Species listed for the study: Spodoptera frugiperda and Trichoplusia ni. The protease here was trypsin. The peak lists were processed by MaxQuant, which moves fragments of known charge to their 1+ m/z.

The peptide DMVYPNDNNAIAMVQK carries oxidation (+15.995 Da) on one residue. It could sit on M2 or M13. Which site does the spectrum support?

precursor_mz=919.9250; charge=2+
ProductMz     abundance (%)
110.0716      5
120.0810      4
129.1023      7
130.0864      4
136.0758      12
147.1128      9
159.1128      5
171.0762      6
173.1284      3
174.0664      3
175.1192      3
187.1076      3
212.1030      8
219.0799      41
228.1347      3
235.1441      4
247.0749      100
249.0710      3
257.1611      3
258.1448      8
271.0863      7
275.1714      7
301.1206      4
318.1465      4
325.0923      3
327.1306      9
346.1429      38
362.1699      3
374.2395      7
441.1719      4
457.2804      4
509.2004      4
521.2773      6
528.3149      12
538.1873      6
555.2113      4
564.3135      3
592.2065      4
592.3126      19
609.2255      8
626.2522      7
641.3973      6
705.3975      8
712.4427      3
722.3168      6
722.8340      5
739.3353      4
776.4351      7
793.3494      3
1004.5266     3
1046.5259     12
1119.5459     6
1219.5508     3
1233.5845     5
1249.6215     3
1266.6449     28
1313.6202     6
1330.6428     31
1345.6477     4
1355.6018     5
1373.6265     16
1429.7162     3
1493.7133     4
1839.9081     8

So it is M13: DMVYPNDNNAIAM(ox)VQK. b2 at 247.0749, b3 at 346.1429 and y12 at 1330.6428 can be explained by M13 but not by M2.

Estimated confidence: 0.99
Fragment annotation: 147.1128 [y1], 275.1714 [y2], 374.2395 [y3], 521.2773 [y4], 592.3126 [y5], 705.3975 [y6], 776.4351 [y7], 1004.5266 [y9], 1119.5459 [y10], 1233.5845 [y11], 1330.6428 [y12], 1493.7133 [y13], 247.0749 [b2], 346.1429 [b3], 129.1023 [y1-H2O], 130.0864 [y1-NH3], 257.1611 [y2-H2O], 258.1448 [y2-NH3], 457.2804 [y4-CH4SO], 528.3149 [y5-CH4SO], 641.3973 [y6-CH4SO], 1266.6449 [y12-CH4SO], 1313.6202 [y12-NH3], 1429.7162 [y13-CH4SO], 219.0799 [a2], 318.1465 [a3], 212.1030 [internal PN], 228.1347 [internal VQ], 327.1306 [internal PND], 441.1719 [internal PNDN], 626.2522 [internal PNDNNA], 136.0758 [Y immonium]